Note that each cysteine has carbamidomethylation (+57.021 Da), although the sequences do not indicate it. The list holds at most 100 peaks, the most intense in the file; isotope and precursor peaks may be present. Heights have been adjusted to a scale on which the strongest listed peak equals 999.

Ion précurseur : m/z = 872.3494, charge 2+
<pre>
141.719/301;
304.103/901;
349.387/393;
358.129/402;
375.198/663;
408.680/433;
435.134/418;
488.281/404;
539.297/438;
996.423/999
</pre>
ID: GENGQMMSCTCLGNGK
Confidence: highly likely, 90%
Formula: C65H110N22O26S4 | Monoisotopic mass: 1742.6844 Da | Protein match: Fibronectin (FN1, P02751) | Protein positions: 2359-2374 | Neutral mass: 1742.684 Da | Termini: one end was not made by the enzyme | Order not shown by the fragments: G1-G4, Q5-M7, S8-C11, G13-K16
Annotated peaks: 358.13 -> b4 | 375.20 -> y4 | 488.28 -> y5 | 996.42 -> y9

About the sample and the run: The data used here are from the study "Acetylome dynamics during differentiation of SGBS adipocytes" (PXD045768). Taxonomy: Homo sapiens. Experimental condition: strain: SGBS; material: differentiating adipocytes (cells); treatment: adipogenic differentiation; extract: acetyl-lysine immunoaffinity enriched peptides. Proteins were proteolysed with trypsin. Acquired on Q Exactive HF.